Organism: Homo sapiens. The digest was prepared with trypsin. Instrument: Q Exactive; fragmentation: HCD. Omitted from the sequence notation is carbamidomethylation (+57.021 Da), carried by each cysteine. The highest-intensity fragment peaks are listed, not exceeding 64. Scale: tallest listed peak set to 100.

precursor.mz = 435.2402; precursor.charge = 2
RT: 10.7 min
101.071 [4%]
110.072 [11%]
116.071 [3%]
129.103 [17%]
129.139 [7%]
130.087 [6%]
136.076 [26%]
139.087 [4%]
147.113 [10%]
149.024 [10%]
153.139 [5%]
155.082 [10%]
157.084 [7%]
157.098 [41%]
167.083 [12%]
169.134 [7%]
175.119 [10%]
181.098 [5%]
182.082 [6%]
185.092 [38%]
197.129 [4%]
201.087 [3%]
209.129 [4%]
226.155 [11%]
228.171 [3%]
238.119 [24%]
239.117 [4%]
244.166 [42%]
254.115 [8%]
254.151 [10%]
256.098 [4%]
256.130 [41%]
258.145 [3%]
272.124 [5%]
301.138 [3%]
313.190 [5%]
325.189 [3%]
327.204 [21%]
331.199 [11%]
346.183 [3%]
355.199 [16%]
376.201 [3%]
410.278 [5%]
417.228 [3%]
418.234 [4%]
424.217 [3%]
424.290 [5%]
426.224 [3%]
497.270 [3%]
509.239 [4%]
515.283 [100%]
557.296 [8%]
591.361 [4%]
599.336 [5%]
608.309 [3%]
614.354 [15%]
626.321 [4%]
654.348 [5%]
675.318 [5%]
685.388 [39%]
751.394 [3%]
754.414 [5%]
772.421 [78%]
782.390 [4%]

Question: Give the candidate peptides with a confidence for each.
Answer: PSAVPSSPK
ID confidence: very strong, 99%

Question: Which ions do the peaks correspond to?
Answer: 129.103 y1-H2O | 130.087 y1-NH3 | 147.113 y1 | 157.098 a2 | 167.083 b2-H2O | 169.134 VP-CO internal | 185.092 b2 | 197.129 VP internal | 226.155 y2-H2O | 238.119 b3-H2O | 244.166 y2 | 254.115 PSS-H2O internal | 256.130 b3 | 258.145 y5(2+) | 272.124 PSS internal | 313.190 y3-H2O | 327.204 a4 | 331.199 y3 | 355.199 b4 | 418.234 y4 | 497.270 y5-H2O | 515.283 y5 | 608.309 b7-H2O | 614.354 y6 | 626.321 b7 | 685.388 y7 | 754.414 y8-H2O | 772.421 y8

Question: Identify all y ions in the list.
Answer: y1, y2, y3, y4, y5, y6, y7 and y8.

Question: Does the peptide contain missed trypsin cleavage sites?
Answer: The peptide contains none.

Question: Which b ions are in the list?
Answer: b2, b3, b4 and b7.